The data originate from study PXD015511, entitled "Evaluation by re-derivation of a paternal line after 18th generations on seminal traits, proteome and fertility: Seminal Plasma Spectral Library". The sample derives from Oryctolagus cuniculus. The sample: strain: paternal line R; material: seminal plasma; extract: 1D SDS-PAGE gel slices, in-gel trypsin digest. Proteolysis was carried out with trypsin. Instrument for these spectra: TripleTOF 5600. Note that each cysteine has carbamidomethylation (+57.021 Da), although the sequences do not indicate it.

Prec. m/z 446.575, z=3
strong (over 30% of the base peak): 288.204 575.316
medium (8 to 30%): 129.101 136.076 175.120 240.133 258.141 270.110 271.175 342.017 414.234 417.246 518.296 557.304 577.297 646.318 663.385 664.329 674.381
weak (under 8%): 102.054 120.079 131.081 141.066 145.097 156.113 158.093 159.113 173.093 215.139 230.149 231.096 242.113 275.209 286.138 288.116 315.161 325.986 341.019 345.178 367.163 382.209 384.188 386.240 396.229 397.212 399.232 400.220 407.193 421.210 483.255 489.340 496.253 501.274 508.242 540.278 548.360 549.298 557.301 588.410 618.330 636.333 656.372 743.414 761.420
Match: KEGVYSVGTELR
Conf.: very strong
Monoisotopic mass: 1336.6987 Da; Intensity explained: 71%; Backbone bonds with an ion: 10 of 11; Organism: Oryctolagus cuniculus; Measured neutral mass: 1336.703 Da; Order not shown by the fragments: K1-E2
Peak annotations:
y1 175.120
y2 288.204
y3 417.246
y4 518.296
y5 575.316
y6 674.381
y7 761.420
b2 258.141
b3 315.161
b4 414.234
b5 577.297
b6 664.329
b7²⁺ 382.209
y1-NH3 158.093
y2-NH3 271.175
y3-H2O 399.232
y3-NH3 400.220
y4-NH3 501.274
y5-H2O 557.304
y6-H2O 656.372
y7-H2O 743.414
b2-H2O 240.133
b4-H2O 396.229
b4-NH3 397.212
b6-H2O 646.318
a2 230.149
a4 386.240
a6 636.333
internal-TE 231.096
internal-EGV 286.138
internal-SVGT 345.178
internal-GVYS 407.193
imm. E 102.054
imm. Y 136.076